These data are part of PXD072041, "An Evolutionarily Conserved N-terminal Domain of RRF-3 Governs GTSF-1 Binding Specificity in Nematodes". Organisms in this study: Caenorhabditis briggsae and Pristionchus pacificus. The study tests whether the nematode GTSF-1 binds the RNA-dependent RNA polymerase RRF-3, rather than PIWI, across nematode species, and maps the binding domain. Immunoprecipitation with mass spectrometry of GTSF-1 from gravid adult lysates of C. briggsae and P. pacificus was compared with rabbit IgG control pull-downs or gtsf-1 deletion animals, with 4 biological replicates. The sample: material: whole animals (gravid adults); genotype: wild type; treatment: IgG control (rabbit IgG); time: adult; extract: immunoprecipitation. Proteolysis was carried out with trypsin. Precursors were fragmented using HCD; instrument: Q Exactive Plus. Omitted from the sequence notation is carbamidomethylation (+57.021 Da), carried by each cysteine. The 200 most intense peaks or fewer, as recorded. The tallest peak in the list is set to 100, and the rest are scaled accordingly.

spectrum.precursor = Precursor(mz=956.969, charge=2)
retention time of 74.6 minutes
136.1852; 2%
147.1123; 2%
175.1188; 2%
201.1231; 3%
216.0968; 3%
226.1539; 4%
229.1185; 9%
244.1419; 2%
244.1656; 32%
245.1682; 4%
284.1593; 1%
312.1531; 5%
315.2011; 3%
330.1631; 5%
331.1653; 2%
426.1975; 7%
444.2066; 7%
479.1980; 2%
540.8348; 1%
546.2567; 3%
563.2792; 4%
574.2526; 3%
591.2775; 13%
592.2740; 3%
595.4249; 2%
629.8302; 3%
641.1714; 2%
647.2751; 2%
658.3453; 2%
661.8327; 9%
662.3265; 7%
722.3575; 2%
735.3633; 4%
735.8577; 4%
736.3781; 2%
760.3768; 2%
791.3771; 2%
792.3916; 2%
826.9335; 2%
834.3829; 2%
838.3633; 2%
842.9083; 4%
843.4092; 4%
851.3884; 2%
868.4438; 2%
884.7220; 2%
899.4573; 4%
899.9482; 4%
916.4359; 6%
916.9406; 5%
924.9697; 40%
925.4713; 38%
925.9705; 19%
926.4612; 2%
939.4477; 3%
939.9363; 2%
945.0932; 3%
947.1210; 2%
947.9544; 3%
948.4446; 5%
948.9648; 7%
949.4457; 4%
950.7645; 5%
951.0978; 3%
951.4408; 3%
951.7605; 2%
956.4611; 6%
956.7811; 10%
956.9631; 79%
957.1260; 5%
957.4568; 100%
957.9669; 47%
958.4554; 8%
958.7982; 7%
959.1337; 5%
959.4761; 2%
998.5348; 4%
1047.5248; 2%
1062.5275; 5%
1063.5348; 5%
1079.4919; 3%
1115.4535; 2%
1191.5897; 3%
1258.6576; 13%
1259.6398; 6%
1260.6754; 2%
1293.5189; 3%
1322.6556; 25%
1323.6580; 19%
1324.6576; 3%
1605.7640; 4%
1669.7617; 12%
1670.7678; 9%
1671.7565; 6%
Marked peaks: y1 = 147.1123, a2 = 201.1231, int(TN) = 216.0968, y2-H2O = 226.1539, b2 = 229.1185, int(SR) = 244.1419, y2 = 244.1656, y2 isotope = 245.1682, b3-H2O = 312.1531, y3 = 315.2011, b3 = 330.1631, b3 isotope = 331.1653, b4-H2O = 426.1975, b4 = 444.2066, int(PM[Oxidation]YA) = 479.1980, a5 = 563.2792, b5-NH3 = 574.2526, b5 = 591.2775, y11-CH4SO++ = 629.8302, y11++ = 661.8327, y6 = 722.3575, y12++ = 735.3633, y13++ = 792.3916, y14-NH3++ = 834.3829, y14++ = 842.9083, y14++ isotope = 843.4092, b7 = 851.3884, y15++ = 899.4573, precursor-CH4SO++ = 924.9697, precursor-CH4SO++ isotope = 925.4713, precursor-CH4SO++ 2nd isotope = 925.9705, precursor-H2O++ = 947.9544, b8 = 948.4446, b8 isotope = 949.4457, precursor++ = 956.9631, precursor++ isotope = 957.4568, precursor++ 2nd isotope = 957.9669, y9-CH4SO = 998.5348, y9 = 1062.5275, y9 isotope = 1063.5348, b10 = 1191.5897, y11-CH4SO = 1258.6576, y11 = 1322.6556, y11 isotope = 1323.6580, y11 2nd isotope = 1324.6576, b14-CH4SO = 1605.7640, b14 = 1669.7617, b14 isotope = 1670.7678
Proposed peptide: DLTNFPYPSRPM[Oxidation]YAPK, 99%
Molecular formula: C88H129N21O25S | Calculated mass: 1911.9189 Da | Explained intensity: 79% | Backbone bonds with an ion: 11 of 15 | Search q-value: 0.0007 | Protein's organism: Pristionchus pacificus | Residues the ladder does not order: P6-Y7, S9-R10, P11-Y13